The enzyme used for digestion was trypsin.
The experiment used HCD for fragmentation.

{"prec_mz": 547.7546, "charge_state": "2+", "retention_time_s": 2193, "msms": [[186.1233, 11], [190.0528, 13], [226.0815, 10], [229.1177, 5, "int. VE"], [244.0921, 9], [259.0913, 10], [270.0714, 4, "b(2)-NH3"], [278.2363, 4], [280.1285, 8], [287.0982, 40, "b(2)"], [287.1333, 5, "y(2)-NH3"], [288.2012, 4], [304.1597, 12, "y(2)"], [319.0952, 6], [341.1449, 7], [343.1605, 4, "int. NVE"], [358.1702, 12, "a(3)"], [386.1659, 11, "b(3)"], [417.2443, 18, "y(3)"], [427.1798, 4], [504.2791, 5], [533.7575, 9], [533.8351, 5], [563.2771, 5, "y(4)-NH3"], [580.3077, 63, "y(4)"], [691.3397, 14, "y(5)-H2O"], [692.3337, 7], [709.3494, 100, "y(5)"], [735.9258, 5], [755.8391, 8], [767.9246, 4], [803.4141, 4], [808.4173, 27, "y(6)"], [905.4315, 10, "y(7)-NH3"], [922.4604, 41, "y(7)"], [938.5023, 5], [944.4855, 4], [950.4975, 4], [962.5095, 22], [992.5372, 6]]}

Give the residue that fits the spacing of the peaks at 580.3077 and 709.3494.
The interval measures 129.0417 and matches glutamate (E), residue mass 129.0426.

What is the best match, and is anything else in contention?
- [Carbamyl]-ENVEYIER (confidence 99%)

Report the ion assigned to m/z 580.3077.
The peak at m/z 580.3077 is assigned to y(4), which represents the last 4 residues (YIER), charge 1+.

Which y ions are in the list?
y2, y3, y4, y5, y6 and y7.

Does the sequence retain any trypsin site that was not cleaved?
There are none.